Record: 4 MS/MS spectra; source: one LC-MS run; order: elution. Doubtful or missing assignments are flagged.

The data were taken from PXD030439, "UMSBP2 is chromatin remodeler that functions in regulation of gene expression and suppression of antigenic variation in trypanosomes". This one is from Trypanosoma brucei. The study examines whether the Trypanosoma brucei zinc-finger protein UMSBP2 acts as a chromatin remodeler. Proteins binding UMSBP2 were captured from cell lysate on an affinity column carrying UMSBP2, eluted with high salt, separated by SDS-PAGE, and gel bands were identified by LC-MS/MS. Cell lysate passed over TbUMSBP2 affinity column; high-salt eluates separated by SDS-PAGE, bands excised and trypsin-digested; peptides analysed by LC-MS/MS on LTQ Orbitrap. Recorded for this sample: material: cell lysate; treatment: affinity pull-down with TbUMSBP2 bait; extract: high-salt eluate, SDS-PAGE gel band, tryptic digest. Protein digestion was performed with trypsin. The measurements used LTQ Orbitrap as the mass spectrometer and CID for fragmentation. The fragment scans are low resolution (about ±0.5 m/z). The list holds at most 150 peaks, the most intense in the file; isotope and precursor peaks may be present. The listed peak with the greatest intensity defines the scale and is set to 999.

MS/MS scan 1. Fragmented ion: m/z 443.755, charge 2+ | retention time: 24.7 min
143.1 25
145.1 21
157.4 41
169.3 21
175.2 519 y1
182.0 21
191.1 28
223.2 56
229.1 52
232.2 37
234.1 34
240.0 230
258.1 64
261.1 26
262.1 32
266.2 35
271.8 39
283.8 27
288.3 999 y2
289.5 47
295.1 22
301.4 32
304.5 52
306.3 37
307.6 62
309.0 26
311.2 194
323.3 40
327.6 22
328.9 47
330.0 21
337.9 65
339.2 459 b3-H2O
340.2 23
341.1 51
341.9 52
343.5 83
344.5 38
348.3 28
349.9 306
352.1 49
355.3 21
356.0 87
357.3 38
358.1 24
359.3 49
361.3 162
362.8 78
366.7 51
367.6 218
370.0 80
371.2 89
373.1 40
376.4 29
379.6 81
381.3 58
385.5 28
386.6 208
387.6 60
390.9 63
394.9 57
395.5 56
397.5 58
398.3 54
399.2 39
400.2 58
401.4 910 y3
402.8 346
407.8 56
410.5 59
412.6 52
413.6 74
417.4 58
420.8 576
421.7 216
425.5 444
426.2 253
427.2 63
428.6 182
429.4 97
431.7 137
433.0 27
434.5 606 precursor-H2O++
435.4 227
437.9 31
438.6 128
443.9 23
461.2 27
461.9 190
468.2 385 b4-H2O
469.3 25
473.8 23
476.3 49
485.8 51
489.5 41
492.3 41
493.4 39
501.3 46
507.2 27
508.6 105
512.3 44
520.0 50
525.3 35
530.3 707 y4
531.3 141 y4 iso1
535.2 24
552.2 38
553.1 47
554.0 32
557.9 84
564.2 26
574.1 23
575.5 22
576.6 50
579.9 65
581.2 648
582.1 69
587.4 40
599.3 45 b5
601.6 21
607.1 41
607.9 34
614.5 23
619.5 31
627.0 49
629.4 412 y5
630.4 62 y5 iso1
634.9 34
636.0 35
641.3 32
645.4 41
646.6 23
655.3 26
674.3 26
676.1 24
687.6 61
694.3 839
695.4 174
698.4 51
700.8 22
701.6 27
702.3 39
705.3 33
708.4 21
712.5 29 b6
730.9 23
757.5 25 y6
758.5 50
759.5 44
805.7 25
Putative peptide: EQVELLR
Conf.: probable
Runners-up: none

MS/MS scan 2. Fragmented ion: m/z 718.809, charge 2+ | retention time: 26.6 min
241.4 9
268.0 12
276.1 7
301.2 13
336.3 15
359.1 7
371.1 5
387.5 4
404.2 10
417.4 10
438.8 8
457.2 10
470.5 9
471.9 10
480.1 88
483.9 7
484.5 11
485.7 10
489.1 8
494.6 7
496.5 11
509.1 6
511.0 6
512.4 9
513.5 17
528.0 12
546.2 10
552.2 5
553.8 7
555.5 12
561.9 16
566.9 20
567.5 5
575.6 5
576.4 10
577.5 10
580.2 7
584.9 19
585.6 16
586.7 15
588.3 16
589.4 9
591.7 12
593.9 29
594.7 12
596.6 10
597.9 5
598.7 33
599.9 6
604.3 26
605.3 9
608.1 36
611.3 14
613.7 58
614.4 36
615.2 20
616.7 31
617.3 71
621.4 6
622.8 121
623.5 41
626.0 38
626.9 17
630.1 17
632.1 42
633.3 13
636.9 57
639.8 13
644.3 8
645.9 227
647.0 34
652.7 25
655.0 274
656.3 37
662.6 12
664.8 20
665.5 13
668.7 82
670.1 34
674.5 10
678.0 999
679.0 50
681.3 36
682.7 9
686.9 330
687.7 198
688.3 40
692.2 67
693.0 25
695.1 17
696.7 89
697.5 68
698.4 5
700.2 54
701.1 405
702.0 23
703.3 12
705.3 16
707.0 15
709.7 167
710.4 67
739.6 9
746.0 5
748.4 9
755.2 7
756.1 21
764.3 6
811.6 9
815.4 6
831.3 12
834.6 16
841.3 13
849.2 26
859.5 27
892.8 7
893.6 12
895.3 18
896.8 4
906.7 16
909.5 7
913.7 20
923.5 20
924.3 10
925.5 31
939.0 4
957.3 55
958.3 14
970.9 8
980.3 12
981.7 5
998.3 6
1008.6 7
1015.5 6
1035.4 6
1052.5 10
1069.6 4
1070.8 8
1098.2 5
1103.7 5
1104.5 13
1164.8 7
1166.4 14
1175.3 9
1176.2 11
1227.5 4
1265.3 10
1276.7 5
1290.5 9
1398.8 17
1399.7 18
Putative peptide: none found

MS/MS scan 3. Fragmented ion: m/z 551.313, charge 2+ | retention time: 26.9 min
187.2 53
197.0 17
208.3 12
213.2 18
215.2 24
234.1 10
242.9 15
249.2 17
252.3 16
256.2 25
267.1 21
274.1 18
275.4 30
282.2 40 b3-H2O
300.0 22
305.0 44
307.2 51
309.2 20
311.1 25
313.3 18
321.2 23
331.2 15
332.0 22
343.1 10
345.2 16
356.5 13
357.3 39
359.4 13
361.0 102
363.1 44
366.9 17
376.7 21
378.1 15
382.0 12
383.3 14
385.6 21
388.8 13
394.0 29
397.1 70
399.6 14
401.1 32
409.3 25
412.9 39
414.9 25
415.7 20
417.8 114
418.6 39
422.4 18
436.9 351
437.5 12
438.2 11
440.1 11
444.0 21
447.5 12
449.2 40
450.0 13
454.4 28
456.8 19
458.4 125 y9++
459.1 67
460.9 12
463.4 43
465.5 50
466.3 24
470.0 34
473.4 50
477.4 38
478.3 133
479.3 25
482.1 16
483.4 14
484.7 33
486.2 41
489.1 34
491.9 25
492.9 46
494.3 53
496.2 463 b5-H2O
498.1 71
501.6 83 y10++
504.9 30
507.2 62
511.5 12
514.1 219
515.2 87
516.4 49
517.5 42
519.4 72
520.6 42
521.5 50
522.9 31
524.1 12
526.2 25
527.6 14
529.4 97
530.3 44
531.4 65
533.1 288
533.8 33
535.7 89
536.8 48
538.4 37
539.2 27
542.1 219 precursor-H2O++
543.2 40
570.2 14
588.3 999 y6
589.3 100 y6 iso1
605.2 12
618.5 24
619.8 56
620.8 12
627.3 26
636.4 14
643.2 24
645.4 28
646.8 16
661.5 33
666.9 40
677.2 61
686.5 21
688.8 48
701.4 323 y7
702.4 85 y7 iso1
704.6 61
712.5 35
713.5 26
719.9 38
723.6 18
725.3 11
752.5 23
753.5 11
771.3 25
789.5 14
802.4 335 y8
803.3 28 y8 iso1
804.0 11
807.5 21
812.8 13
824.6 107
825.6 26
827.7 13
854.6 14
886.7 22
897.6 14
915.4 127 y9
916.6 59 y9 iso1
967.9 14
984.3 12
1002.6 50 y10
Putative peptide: VSITLPDSAAK
Conf.: likely
Runners-up: none

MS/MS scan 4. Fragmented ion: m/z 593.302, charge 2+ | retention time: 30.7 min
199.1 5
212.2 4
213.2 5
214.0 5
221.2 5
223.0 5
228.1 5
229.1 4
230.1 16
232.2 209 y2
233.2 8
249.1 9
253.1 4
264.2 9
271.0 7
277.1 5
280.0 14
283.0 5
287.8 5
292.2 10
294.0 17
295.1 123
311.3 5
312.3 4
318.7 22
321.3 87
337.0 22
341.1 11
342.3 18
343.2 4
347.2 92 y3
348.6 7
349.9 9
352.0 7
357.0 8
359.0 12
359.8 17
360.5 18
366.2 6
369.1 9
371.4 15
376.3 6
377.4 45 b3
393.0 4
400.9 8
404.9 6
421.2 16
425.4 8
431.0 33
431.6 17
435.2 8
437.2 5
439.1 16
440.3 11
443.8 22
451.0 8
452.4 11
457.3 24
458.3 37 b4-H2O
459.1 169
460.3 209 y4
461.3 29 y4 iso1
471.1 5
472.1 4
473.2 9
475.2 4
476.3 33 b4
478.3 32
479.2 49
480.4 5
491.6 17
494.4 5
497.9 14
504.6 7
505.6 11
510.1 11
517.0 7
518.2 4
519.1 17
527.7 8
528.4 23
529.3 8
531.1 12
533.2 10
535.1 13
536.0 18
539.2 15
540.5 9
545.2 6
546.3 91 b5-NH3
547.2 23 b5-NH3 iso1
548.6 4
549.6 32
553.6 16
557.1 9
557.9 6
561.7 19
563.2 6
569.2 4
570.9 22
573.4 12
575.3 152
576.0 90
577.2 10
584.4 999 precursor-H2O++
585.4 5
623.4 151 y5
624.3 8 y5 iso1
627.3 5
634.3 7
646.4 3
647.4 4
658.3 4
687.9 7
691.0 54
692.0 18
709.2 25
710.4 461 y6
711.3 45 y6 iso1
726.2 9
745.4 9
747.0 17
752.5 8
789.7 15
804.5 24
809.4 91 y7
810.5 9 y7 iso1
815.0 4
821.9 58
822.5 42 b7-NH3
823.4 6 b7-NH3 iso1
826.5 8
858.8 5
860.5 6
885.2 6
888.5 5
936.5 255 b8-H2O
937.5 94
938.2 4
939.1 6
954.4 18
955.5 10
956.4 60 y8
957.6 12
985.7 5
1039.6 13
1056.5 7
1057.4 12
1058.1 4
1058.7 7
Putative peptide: QTFVSYIDGR
Conf.: confident
Runners-up: none